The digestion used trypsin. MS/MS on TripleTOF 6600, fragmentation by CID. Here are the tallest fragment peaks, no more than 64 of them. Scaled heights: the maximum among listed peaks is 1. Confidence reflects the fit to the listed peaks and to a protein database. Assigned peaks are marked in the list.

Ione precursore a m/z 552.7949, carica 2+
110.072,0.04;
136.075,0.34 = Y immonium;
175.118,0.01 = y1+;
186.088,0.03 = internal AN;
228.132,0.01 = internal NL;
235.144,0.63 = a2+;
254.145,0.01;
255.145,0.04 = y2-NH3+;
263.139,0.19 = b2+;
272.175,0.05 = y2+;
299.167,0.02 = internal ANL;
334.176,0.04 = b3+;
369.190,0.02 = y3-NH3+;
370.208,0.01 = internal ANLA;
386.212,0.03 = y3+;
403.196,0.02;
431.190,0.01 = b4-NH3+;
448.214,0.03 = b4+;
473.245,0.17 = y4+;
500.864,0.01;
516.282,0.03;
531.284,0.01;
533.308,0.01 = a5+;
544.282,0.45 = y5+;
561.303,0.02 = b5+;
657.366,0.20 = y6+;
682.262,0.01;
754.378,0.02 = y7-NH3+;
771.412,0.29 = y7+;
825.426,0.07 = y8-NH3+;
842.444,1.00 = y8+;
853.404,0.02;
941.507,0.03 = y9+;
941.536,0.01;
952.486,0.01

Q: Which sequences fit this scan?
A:
#1 YVANLASNPR	almost certain

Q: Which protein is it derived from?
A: peroxidase (F8388_025831, A0A7J6F9L1), residues 206 to 215; number of other genes with the same peptide: 1.

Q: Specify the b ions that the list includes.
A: b2, b3, b4 and b5.

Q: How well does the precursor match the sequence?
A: Theory gives m/z 552.7935; the error is then +2.6 ppm.

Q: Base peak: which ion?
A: The peak at m/z 842.444 is y8+: the last 8 residues (ANLASNPR), charge 1+.